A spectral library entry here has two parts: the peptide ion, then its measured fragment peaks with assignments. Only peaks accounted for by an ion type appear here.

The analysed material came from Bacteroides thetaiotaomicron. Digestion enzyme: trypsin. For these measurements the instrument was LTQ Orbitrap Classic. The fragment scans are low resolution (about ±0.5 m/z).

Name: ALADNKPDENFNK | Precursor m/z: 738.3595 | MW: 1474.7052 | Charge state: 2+
peak_mz;int;Annotation
243.22;0.024;y2-H2O
261.16;0.045;y2
371.25;0.061;b4
408.27;0.040;y3
468.33;0.071;b5-NH3
485.31;0.061;b5
522.31;0.190;y4
523.34;0.029;y4 iso1
553.52;0.381;y9++
595.31;0.033;b6-H2O
596.41;0.086;b6-NH3
610.90;0.141;y10++
613.43;0.080;b6
614.27;0.035;b6 iso1
633.40;0.043;y5-H2O
646.60;0.598;y11++
651.36;0.324;y5
652.50;0.052;y5 iso1
703.13;0.085;y12++
729.83;0.670;prec-H2O++
825.45;0.258;b8
826.55;0.077;b8 iso1
846.45;0.068;y7-NH3
847.49;0.024;y7-NH3 iso1
863.47;1.000;y7
864.54;0.305;y7 iso1
954.46;0.126;b9
955.51;0.031;b9 iso1
974.54;0.028;y8-NH3
991.53;0.108;y8
992.59;0.038;y8 iso1
1105.53;0.211;y9
1106.63;0.103;y9 iso1
1203.61;0.039;y10-NH3
1215.56;0.097;b11
1216.62;0.058;b11 iso1
1220.62;0.042;y10
1274.69;0.039;y11-NH3
1275.62;0.035;y11-NH3 iso1
1291.58;0.059;y11
1292.67;0.029;y11 iso1
1329.81;0.099;b12
1330.66;0.085;b12 iso1
Confidence: very high, 99%

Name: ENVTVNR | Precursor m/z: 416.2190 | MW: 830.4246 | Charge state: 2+
peak_mz;int;Annotation
175.12;0.059;y1
226.08;0.048;b2-H2O
244.11;0.049;b2
272.25;0.036;y2-NH3
289.20;1.000;y2
325.08;0.215;b3-H2O
343.23;0.047;b3
371.22;0.022;y3-NH3
388.37;0.490;y3
389.43;0.070;y3 iso1
426.22;0.249;b4-H2O
489.37;0.769;y4
570.30;0.035;y5-H2O
588.49;0.135;y5
629.39;0.073;a6
Confidence: very high, 99%

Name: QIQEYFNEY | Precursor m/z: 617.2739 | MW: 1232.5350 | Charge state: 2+
peak_mz;int;Annotation
182.03;0.075;y1
370.33;0.077;b3
408.16;0.073;y3-NH3
425.22;0.367;y3
499.37;0.122;b4
555.28;0.187;y4-NH3
572.16;0.411;y4
573.28;0.115;y4 iso1
662.42;0.613;b5
735.37;0.294;y5
736.26;0.067;y5 iso1
792.42;0.055;b6-NH3
809.50;0.808;b6
923.39;0.170;b7
1052.48;1.000;b8
Confidence: very high, 99%

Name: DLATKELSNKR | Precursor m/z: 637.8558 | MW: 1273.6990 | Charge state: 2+
peak_mz;int;Annotation
201.13;0.062;a2
229.07;0.062;b2
300.16;0.050;b3
303.40;0.022;y2
383.23;0.034;b4-H2O
401.23;0.077;b4
417.36;0.047;y3
437.99;0.076;y7++
488.52;0.327;y8++
504.41;0.212;y4
505.47;0.035;y4 iso1
523.94;0.383;y9++
571.63;0.160;y10-H2O++
580.62;1.000;y10++
617.52;0.311;y5
618.63;0.077;y5 iso1
628.95;0.510;prec-H2O++
658.44;0.087;b6
659.53;0.017;b6 iso1
728.50;0.056;y6-H2O
746.50;0.566;y6
747.60;0.147;y6 iso1
771.47;0.072;b7
772.41;0.020;b7 iso1
874.60;0.235;y7
875.69;0.076;y7 iso1
975.64;0.149;y8
976.65;0.057;y8 iso1
1046.61;0.054;y9
1047.71;0.023;y9 iso1
1100.63;0.143;b10
1101.58;0.068;b10 iso1
Confidence: very high, 99%